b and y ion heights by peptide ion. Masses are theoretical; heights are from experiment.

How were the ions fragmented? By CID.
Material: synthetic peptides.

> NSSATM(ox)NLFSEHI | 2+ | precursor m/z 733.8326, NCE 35
269.16 12 y2
289.11 2 b3
360.15 4 b4
373.20 1 y6++
398.20 6 y3
430.22 1 y7++
461.20 4 b5
485.24 100 y4
503.74 3 y8++
554.26 17 y9++
608.23 8 b6
632.30 96 y5
633.30 75 y11++
668.29 41 b12++
676.81 34 y12++
722.28 8 b7
745.39 16 y6
835.36 27 b8
859.43 43 y7
982.43 35 b9
1006.47 33 y8
1069.46 4 b10
1107.51 74 y9
1178.55 54 y10
1198.50 8 b11
1265.58 37 y11

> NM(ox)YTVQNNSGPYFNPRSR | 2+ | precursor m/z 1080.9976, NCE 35
418.25 3 y3
425.15 21 b3
515.30 80 y4
526.20 25 b4
547.28 15 y9++
590.80 15 y10++
625.27 15 b5
629.35 22 y5
647.82 10 y11++
753.32 14 b6
768.87 41 y13++
776.42 18 y6
867.37 5 b7
868.93 42 y15++
939.48 5 y7
981.41 8 b8
993.94 6 b17++
1036.53 100 y8
1068.44 7 b9
1093.55 74 y9
1125.46 13 b10
1180.59 38 y10
1222.52 2 b11
1294.63 36 y11
1385.58 8 b12
1408.67 9 y12
1532.65 3 b13
1536.73 1 y13
1635.80 2 y14
1646.69 23 b14
1743.74 2 b15
1899.84 15 b16
1899.91 15 y16
1986.88 14 b17

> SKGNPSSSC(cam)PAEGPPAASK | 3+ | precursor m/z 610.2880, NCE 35
194.10 1 b4++
216.13 3 b2
234.14 4 y2
237.14 1 y5++
273.16 1 b3
285.67 4 y6++
286.15 4 b6++
305.18 2 y3
314.18 2 y7++
373.18 2 b8++
376.22 3 y4
387.20 11 b4
414.22 1 y9++
453.19 12 b9++
462.74 71 y10++
473.27 5 y5
484.25 5 b5
501.72 6 b10++
537.24 32 b11++
542.76 15 y11++
570.32 54 y6
571.28 19 b6
586.27 8 y12++
601.76 88 b12++
627.35 100 y7
630.27 49 b13++
658.32 6 b7
673.31 4 y14++
678.80 2 b14++
721.83 27 y15++
727.32 2 b15++
745.35 6 b8
756.39 57 y8
762.84 4 b16++
778.85 1 y16++
798.36 12 b17++
807.36 6 y17++
827.43 9 y9
841.88 3 b18++
871.41 3 y18++
905.38 41 b9
924.48 41 y10
1002.43 1 b10
1073.47 3 b11
1084.51 1 y11
1171.54 1 y12
1202.51 2 b12
1259.53 1 b13

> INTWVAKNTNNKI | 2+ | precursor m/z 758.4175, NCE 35
228.13 5 b2
260.20 9 y2
329.18 23 b3
352.19 2 y6++
407.23 5 b7++
416.24 3 y7++
488.28 30 y4
501.29 17 y9++
515.26 21 b4
589.33 22 y5
594.33 18 y10++
614.33 17 b5
685.37 28 b6
692.87 34 b12++
701.88 100 y12++
703.37 80 y6
813.46 10 b7
831.47 18 y7
902.51 48 y8
927.50 11 b8
1001.57 26 y9
1028.55 8 b9
1142.60 19 b10
1187.65 11 y10
1256.64 16 b11
1288.70 7 y11

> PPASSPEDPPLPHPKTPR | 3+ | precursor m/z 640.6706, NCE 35
187.11 1 y3++
251.16 1 y4++
266.15 1 b3
272.17 1 y2
299.69 1 y5++
353.18 1 b4
368.22 1 y6++
373.22 1 y3
416.74 1 y7++
440.21 1 b5
473.29 1 y8++
501.31 1 y4
521.81 1 y9++
537.27 1 b6
570.34 100 y10++
598.37 4 y5
661.82 1 b13++
666.31 1 b7
692.37 1 y12++
710.35 1 b14++
735.43 1 y6
740.90 1 y13++
774.40 1 b15++
781.34 40 b8
784.41 1 y14++
824.92 1 b16++
827.93 1 y15++
832.48 2 y7
863.45 1 y16++
873.45 1 b17++
878.39 1 b9
911.98 1 y17++
945.56 1 y8
975.44 1 b10
1042.62 1 y9
1088.53 1 b11
1139.67 1 y10
1322.64 1 b13

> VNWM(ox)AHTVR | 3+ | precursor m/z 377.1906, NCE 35
175.12 3 y1
188.12 1 y3++
214.12 19 b2
256.65 1 y4++
274.19 1 y2
292.17 3 y5++
365.69 50 y6++
375.24 1 y3
400.20 1 b3
428.69 1 b7++
458.73 100 y7++
478.23 1 b8++
512.29 1 y4
515.75 64 y8++
547.23 1 b4
583.33 2 y5
618.27 1 b5
730.37 1 y6
856.38 1 b7

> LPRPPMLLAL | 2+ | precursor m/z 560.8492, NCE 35
203.14 6 y2
211.14 1 b2
281.18 1 b5++
316.22 2 y3
346.70 1 b6++
367.25 2 b3
403.24 9 b7++
429.31 2 y4
455.78 1 y8++
459.78 34 b8++
464.30 1 b4
495.30 100 b9++
504.31 5 y9++
657.40 1 y6
692.39 5 b6
754.45 2 y7
805.48 12 b7
910.55 1 y8
918.56 18 b8
989.60 5 b9
1007.61 1 y9

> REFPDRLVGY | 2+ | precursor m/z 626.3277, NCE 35
182.08 6 y1
239.10 11 y2
286.15 13 b2
323.15 1 b5++
338.17 8 y3
361.70 1 y6++
401.20 22 b6++
410.22 1 y7++
433.22 13 b3
451.26 1 y4
457.75 10 b7++
483.76 2 y8++
507.28 20 b8++
530.27 4 b4
535.79 80 b9++
548.28 4 y9++
607.36 100 y5
645.30 82 b5
722.38 4 y6
801.40 6 b6
819.44 22 y7
914.48 4 b7
966.50 29 y8
1013.55 1 b8
1070.57 14 b9
1095.55 14 y9

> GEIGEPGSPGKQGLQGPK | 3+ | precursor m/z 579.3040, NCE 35
187.07 5 b2
215.13 1 y4++
244.17 1 y2
300.16 10 b3
300.18 10 y6++
301.19 1 y3
357.18 2 b4
364.21 1 y7++
428.26 1 y8++
429.25 1 y4
456.77 1 y9++
486.22 14 b5
505.25 4 b11++
505.29 4 y10++
542.33 1 y5
548.81 1 y11++
569.28 1 b12++
577.32 1 y12++
583.27 1 b6
597.79 1 b13++
599.35 1 y6
625.85 52 y13++
640.29 1 b7
690.37 12 y14++
718.88 100 y15++
727.33 2 b8
727.41 2 y7
775.42 61 y16++
795.40 1 b17++
824.38 1 b9
855.50 1 y8
881.40 1 b10
912.53 1 y9
1009.49 1 b11
1009.58 1 y10
1250.69 1 y13

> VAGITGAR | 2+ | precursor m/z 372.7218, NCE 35
171.11 35 b2
175.12 2 y1
228.13 6 b3
246.16 1 y2
259.16 1 y5++
287.67 2 y6++
303.18 16 y3
323.19 4 y7++
341.22 35 b4
404.23 75 y4
442.27 6 b5
499.29 1 b6
517.31 5 y5
570.32 1 b7
574.33 100 y6
645.37 11 y7

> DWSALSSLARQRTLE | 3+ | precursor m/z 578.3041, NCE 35
261.14 3 y2
302.11 100 b2
323.68 1 y5++
362.19 1 y3
389.15 15 b3
401.73 3 y6++
437.25 11 y7++
460.18 9 b4
493.79 12 y8++
518.29 3 y4
537.31 19 y9++
544.28 5 b10++
573.27 1 b5
580.82 5 y10++
608.31 1 b11++
637.36 79 y11++
646.35 5 y5
660.30 7 b6
672.88 94 y12++
686.36 5 b12++
736.88 6 b13++
747.33 3 b7
793.43 66 b14++
802.45 2 y6
809.44 2 y14++
860.41 2 b8
873.49 1 y7
931.45 1 b9
986.57 1 y8
1087.55 1 b10
1160.64 1 y10

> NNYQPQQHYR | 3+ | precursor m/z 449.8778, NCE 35
175.12 1 y1
229.09 11 b2
238.12 1 y3++
302.15 1 y4++
338.18 1 y2
366.18 1 y5++
392.16 11 b3
414.71 51 y6++
475.24 1 y3
478.74 16 y7++
520.22 3 b4
560.27 100 y8++
587.26 1 b9++
603.30 1 y4
617.27 12 b5
617.29 12 y9++
731.36 1 y5
745.33 1 b6
828.41 2 y6
1010.44 1 b8

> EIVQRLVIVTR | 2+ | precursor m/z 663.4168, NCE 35
243.13 3 b2
276.17 5 y2
294.20 1 y5++
342.20 1 b3
350.74 1 y6++
370.23 1 b6++
375.24 8 y3
419.76 1 b7++
428.79 3 y7++
470.26 2 b4
476.30 1 b8++
488.32 13 y4
492.82 2 y8++
525.84 4 b9++
542.35 8 y9++
576.36 3 b10++
587.39 13 y5
598.90 100 y10++
626.36 9 b5
700.47 24 y6
739.45 5 b6
838.51 15 b7
856.57 1 y7
951.60 25 b8
1050.67 20 b9
1083.70 2 y9
1151.71 24 b10
1196.78 31 y10

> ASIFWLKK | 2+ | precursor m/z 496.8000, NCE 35
147.11 6 y1
159.08 5 b2
272.16 6 b3
275.21 10 y2
361.22 5 y5++
388.29 13 y3
417.77 76 y6++
419.23 5 b4
461.28 57 y7++
574.37 52 y4
605.31 7 b5
718.39 9 b6
721.44 100 y5
834.52 24 y6
846.49 4 b7
921.56 4 y7